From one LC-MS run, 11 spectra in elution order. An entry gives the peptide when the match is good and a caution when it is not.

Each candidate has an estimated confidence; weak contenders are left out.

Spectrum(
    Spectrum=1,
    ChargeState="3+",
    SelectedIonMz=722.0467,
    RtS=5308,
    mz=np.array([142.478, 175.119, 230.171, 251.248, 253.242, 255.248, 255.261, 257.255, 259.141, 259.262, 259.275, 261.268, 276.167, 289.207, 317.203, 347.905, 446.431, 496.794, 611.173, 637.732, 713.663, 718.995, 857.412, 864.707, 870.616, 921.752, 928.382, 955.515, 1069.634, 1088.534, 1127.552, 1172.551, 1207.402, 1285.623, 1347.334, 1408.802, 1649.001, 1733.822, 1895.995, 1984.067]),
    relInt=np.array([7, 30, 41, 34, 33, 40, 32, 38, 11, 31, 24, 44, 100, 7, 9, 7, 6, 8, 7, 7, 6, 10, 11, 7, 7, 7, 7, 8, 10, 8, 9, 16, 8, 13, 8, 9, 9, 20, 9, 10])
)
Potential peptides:
* LDQSRQELSDLK[TMT6plex]MDTR, 85%
Labelled peaks:
  175.12 y1
  230.17 whole tag
  259.14 y2-NH3
  276.17 y2
  496.79 y6++
  857.41 b7
  1172.55 b10
  1285.62 b11

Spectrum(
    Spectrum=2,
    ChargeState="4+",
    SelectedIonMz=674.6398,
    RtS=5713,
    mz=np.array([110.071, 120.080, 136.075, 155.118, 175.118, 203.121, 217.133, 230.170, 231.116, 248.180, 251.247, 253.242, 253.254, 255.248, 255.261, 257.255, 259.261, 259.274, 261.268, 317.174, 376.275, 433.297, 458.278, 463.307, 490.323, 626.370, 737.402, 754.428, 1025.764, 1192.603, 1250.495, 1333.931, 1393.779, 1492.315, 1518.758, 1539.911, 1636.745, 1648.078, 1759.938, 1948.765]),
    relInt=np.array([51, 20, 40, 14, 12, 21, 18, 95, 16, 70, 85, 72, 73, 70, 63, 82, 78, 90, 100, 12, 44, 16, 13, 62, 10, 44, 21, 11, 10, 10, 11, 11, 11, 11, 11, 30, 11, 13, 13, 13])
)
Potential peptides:
* VMVLRDQIK[TMT6plex]VQASPFQYSK[TMT6plex], 90%
Labelled peaks:
  120.08 imm(F)
  136.08 imm(Y)
  203.12 a2
  230.17 whole tag
  231.12 b2
  376.28 y1
  463.31 y2
  626.37 y3
  737.40 y4-NH3
  754.43 y4
  1539.91 b11

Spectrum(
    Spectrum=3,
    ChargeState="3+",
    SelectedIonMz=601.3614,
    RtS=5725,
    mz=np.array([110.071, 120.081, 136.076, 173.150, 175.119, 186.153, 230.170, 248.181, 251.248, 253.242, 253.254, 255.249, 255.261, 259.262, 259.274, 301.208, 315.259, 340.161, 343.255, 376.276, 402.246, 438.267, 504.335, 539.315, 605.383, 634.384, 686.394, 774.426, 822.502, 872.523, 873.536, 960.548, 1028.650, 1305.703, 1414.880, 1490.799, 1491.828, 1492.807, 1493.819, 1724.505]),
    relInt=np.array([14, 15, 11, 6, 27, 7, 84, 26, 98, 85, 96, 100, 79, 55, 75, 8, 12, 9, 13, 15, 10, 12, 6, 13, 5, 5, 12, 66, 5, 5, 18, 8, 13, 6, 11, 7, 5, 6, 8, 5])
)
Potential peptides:
* [TMT6plex]-AHTIIGINFTQK[TMT6plex] picked at isotope +1, 75%
Labelled peaks:
  110.07 imm(H)
  120.08 imm(F)
  230.17 whole tag
  301.21 b1
  376.28 y1
  438.27 b2
  504.34 y2
  539.32 b3
  605.38 y3
  634.38 b4-H2O
  822.50 b6

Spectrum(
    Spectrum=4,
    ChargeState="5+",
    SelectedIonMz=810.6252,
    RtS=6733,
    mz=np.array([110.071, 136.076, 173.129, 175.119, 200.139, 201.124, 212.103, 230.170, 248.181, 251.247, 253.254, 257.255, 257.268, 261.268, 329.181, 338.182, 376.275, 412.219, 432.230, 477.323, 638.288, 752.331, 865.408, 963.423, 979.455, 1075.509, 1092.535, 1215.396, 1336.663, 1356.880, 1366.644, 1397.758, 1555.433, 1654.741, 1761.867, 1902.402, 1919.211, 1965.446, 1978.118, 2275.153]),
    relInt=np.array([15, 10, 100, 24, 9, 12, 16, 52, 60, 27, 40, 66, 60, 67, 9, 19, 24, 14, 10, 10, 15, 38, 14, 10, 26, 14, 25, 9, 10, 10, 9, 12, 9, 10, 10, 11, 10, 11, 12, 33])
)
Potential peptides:
* [TMT6plex]-SIQTVSLDLSHQSK[TMT6plex]DTTNENSLVLNINGNEYR picked at isotope +1, 55%
Labelled peaks:
  110.07 imm(H)
  136.08 imm(Y)
  175.12 y1
  230.17 whole tag
  329.18 QTV internal
  338.18 y2
  638.29 y5
  752.33 y6
  865.41 y7
  979.46 y8
  1075.51 y9-NH3
  1092.54 y9

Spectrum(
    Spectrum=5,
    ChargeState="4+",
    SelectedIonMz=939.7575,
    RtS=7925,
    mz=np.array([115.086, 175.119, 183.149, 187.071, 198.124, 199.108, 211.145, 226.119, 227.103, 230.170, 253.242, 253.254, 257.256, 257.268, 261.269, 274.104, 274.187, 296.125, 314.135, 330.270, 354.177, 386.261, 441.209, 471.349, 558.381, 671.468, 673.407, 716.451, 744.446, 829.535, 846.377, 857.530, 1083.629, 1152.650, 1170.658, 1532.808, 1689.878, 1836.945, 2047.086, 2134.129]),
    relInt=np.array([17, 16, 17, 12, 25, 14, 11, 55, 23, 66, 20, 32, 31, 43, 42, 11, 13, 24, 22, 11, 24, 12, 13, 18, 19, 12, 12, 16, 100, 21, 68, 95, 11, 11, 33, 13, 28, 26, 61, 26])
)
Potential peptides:
* ADSIK[TMT6plex]LPESVPQQSPLFSASQK[TMT6plex]LPGEC[Carbamidomethyl]EVR, 90%
Labelled peaks:
  175.12 y1
  183.15 LP-CO internal
  187.07 b2
  198.12 PQ-CO internal
  199.11 PE-CO internal
  211.15 LP internal
  226.12 PQ internal
  227.10 PE internal
  230.17 whole tag
  274.10 b3
  274.19 y2
  296.13 PES-H2O internal
  314.14 PES internal
  354.18 PQQ internal
  441.21 PQQS internal
  471.35 IK[TMT6plex] internal
  558.38 SIK[TMT6plex] internal
  671.47 SIK[TMT6plex]L internal
  673.41 DSIK[TMT6plex] internal
  716.45 a5
  744.45 b5
  829.54 a6
  846.38 y7
  857.53 b6
  1083.63 b8
  1152.65 b9-H2O
  1170.66 b9
  1689.88 y13
  1836.95 y14
  2047.09 y16
  2134.13 y17

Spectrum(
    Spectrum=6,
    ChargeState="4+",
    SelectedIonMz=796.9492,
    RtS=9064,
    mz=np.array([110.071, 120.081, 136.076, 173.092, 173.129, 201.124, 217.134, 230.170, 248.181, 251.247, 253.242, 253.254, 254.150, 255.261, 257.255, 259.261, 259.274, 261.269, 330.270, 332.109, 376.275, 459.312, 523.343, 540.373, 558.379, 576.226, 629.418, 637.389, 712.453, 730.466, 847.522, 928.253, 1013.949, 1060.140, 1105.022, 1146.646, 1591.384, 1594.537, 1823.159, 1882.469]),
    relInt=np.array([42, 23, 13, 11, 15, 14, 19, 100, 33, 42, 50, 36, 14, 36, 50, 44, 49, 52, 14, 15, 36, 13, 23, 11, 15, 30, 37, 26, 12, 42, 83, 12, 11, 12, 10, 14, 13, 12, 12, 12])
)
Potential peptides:
* ATVK[TMT6plex]TPFTDDIILSIGHNGQPLNFK[TMT6plex], 90%
Labelled peaks:
  110.07 imm(H)
  120.08 imm(F)
  173.09 b2
  230.17 whole tag
  254.15 b3-H2O
  332.11 TDD internal
  376.28 y1
  523.34 y2
  540.37 TVK[TMT6plex]-H2O internal
  558.38 TVK[TMT6plex] internal
  576.23 PFTDD internal
  629.42 b4
  637.39 y3
  712.45 b5-H2O
  730.47 b5
  847.52 y5
  1146.65 y8

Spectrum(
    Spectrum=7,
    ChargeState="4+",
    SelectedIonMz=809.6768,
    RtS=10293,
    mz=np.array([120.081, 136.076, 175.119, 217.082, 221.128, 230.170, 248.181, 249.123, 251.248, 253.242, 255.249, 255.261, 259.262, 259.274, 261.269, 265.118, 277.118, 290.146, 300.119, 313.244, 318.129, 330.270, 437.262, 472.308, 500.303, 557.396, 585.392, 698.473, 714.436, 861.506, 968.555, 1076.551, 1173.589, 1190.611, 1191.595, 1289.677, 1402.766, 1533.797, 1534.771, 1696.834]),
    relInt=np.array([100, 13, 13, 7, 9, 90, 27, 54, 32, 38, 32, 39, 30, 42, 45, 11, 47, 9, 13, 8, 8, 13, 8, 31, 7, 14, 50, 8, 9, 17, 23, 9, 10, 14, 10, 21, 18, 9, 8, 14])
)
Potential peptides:
* FELNK[TMT6plex]LFTSETYMLVNWNK[TMT6plex]EDR, 99%
Labelled peaks:
  120.08 imm(F)
  136.08 imm(Y)
  175.12 y1
  230.17 whole tag
  249.12 a2
  277.12 b2
  290.15 y2
  300.12 TSE-H2O internal
  318.13 TSE internal
  585.39 LNK[TMT6plex] internal
  698.47 LNK[TMT6plex]L internal
  714.44 ELNK[TMT6plex] internal
  861.51 b5
  1173.59 b17++
  1190.61 y7
  1289.68 y8
  1402.77 y9
  1533.80 y10

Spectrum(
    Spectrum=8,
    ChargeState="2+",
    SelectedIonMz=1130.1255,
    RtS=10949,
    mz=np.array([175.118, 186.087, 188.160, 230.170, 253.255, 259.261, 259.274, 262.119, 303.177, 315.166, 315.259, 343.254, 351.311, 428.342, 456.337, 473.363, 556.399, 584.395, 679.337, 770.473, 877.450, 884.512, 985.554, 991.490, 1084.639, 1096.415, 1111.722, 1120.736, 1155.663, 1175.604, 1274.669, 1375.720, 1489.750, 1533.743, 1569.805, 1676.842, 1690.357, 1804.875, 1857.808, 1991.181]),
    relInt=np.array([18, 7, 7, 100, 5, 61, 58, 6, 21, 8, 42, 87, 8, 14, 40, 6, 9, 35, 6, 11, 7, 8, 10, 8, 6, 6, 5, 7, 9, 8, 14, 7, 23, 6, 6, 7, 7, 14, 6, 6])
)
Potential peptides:
* [TMT6plex]-LIQWNTVAINFGQLEQR, 75%
Labelled peaks:
  175.12 y1
  186.09 GQ internal
  230.17 whole tag
  262.12 NF internal
  303.18 y2
  315.17 NTV internal
  315.26 a1
  343.25 b1
  428.34 a2
  456.34 b2
  556.40 a3
  584.40 b3
  770.47 b4
  877.45 y7
  884.51 b5
  985.55 b6
  991.49 y8
  1084.64 b7
  1155.66 b8
  1175.60 y10
  1274.67 y11
  1375.72 y12
  1489.75 y13

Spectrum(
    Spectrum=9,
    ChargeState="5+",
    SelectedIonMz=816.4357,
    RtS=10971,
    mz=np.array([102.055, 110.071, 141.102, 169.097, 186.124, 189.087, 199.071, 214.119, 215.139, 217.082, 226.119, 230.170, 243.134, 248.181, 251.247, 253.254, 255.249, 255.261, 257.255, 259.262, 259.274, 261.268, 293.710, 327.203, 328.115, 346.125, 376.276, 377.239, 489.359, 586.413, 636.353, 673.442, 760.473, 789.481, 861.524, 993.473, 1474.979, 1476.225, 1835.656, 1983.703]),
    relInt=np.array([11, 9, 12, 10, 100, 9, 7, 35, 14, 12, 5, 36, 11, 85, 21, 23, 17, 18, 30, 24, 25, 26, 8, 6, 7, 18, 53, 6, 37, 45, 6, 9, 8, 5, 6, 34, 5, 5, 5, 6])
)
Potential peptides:
* [TMT6plex]-IQTTLESEEVNQVGSFVWTHLTNLMETSSPLK[TMT6plex] picked at isotope +1, 55%
Labelled peaks:
  102.06 imm(E)
  110.07 imm(H)
  230.17 whole tag
  293.71 y3++
  328.12 ESE-H2O internal
  346.13 ESE internal
  376.28 y1
  489.36 y2
  586.41 y3
  673.44 y4
  760.47 y5
  861.52 y6

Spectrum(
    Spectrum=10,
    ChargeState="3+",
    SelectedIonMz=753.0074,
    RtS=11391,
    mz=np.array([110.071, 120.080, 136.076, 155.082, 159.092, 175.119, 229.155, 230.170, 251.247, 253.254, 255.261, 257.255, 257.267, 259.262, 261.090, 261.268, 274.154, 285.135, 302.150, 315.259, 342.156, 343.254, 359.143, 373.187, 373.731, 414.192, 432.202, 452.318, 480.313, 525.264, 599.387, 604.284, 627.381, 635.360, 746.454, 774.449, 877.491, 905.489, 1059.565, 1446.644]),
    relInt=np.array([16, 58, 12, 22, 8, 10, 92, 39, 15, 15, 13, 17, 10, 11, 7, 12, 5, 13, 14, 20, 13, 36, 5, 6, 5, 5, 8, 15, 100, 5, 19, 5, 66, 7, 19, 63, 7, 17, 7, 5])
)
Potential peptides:
* FHGVYLPWMAYM[Oxidation]EMFYR, 15%
* FHGVYLPWM[Oxidation]AYMEMFYR, 10%
* FHGVYLPWMAYMEM[Oxidation]FYR, 5%
The site of the modification is ambiguous.
Labelled peaks (best match):
  110.07 imm(H)
  120.08 imm(F)
  136.08 imm(Y)
  159.09 imm(W)
  175.12 y1
  285.14 b2
  342.16 b3
  604.28 b5

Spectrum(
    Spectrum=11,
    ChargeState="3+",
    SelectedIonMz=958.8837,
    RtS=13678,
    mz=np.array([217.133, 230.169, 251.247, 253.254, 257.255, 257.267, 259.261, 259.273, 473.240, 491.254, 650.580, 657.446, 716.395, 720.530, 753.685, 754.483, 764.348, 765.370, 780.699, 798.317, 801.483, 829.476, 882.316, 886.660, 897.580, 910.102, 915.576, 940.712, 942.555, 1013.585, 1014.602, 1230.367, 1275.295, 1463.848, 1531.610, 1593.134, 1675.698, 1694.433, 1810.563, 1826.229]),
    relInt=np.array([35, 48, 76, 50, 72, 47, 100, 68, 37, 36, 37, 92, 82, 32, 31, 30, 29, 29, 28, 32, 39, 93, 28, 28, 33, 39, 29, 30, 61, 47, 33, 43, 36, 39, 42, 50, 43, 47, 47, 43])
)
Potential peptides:
* [TMT6plex]-VAC[Carbamidomethyl]VGIIAPFVELYLNNNPALK[TMT6plex] picked at isotope +1, 60%
Labelled peaks:
  230.17 whole tag
  473.24 PFVE internal
  657.45 y4
  716.40 b5
  801.48 a6
  829.48 b6
  942.56 b7
  1013.59 b8

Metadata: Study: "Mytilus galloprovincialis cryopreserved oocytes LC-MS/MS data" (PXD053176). The sample is from Mytilus galloprovincialis. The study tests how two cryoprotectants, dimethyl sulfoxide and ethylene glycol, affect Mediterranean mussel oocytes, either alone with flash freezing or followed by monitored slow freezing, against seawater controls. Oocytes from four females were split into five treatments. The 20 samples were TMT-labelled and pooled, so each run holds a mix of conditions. Recorded for this sample: material: oocytes; multiplexed conditions: seawater control, DMSO 1.5 M, ethylene glycol 1.5 M, each cryoprotectant with flash freezing or monitored slow freezing; fraction: 8. Digestion enzyme: trypsin. Instrument: LTQ Orbitrap Elite.